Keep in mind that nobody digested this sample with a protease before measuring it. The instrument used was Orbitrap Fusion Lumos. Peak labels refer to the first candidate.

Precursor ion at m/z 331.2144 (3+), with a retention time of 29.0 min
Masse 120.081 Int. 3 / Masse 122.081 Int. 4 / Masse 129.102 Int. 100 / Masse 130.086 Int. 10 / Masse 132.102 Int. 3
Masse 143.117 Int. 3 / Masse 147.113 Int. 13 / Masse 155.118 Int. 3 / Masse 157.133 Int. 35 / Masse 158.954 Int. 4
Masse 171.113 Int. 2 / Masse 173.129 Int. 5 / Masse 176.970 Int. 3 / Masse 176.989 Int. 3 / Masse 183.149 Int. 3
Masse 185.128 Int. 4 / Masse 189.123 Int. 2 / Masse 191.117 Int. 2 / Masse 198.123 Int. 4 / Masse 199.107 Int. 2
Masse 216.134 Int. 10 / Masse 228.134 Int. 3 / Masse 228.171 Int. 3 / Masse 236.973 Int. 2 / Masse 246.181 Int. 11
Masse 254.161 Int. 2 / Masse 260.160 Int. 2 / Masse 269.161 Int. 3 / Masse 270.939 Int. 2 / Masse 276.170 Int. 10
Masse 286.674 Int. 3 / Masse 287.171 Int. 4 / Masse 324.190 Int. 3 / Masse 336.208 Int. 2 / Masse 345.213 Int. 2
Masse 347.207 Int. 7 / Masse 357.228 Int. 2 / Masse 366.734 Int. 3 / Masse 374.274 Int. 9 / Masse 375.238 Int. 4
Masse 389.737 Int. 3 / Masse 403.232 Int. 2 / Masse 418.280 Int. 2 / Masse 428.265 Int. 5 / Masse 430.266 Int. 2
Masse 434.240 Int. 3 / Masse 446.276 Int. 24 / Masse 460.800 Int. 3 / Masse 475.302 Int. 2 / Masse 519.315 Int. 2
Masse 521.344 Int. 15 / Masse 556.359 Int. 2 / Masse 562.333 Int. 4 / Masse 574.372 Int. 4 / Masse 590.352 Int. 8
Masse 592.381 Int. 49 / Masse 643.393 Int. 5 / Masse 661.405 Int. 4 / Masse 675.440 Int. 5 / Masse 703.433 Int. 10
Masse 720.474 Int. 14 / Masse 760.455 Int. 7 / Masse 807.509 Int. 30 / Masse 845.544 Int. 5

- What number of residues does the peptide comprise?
  9 residues in total.

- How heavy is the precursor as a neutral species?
  990.621 Da, the result of (m/z minus 1.00728) times 3.

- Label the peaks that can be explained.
  y(1)-H2O at 129.102 | y(5) at 592.381 | a(2) at 157.133 | y(7) at 807.509 | int. AFKV at 446.276 | y(4) at 521.344 | y(6) at 720.474 | y(1) at 147.113 | y(2) at 246.181 | y(1)-NH3 at 130.086 | y(3) at 374.274 | int. KAF at 347.207 | b(2) at 185.128 | int. SKA at 287.171 | int. FKV at 375.238 | int. SKA-H2O at 269.161 | y(2)-H2O at 228.171 | int. SKAF at 434.240 | F immonium at 120.081 | y(8) 2+ at 460.800 | int. KAFK at 475.302

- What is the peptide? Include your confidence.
    ALSKAFKVK, confident, 99%

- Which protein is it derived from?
  Hypoxia up-regulated protein 1 (HYOU1, Q9Y4L1), residues 425 to 433.

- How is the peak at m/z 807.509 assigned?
  m/z 807.509 is assigned as y(7), that is, the last 7 residues (SKAFKVK), charge 1+.

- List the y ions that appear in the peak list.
  y1, y2, y3, y4, y5, y6, y7 and y8.

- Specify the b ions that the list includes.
  b2.